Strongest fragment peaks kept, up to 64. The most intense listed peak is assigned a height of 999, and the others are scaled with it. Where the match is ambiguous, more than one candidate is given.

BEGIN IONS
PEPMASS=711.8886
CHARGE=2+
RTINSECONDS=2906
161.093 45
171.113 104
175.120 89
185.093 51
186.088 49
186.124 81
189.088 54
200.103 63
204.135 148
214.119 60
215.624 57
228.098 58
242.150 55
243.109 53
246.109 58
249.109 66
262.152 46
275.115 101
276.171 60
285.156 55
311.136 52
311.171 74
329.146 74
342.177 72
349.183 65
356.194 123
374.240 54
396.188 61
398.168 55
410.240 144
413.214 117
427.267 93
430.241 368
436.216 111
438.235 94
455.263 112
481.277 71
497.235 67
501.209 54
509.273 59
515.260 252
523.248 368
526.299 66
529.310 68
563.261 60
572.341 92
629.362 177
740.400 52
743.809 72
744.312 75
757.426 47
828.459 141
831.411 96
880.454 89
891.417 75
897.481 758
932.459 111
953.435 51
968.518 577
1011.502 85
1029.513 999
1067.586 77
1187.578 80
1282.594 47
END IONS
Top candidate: LGANVAS[Dehydrated]AQGPTGLGK (90%)
Modified residues: dehydration on S7; Matched intensity: 42%; Bonds covered: 11 of 15; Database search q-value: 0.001; Protein match: Photosystem II CP43 reaction center protein (psbC, P10898); Precursor neutral mass: 1421.763 Da; Stretches of unproven order: L1-G2, P11-T12, G13-L14, G15-K16
Labelled peaks:
mz,ion
897.481,y10
968.518,y11
629.362,y7
204.135,y2
828.459,y9
356.194,b4
455.263,b5
171.113,b2
438.235,b5-NH3
427.267,a5
572.341,y6
880.454,y10-NH3
186.124,y2-H2O
1067.586,y12
311.171,internal VAS[Dehydrated]A
342.177,internal GANV
526.299,b6
509.273,b6-NH3
285.156,internal ANV
242.150,b3
374.240,y4
243.109,internal GAN
740.400,y8-NH3
757.426,y8

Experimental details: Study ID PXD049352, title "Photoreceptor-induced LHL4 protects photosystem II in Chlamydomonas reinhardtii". Sample origin: Chlamydomonas reinhardtii. Protease: trypsin. The peptides were measured on Orbitrap Exploris 480.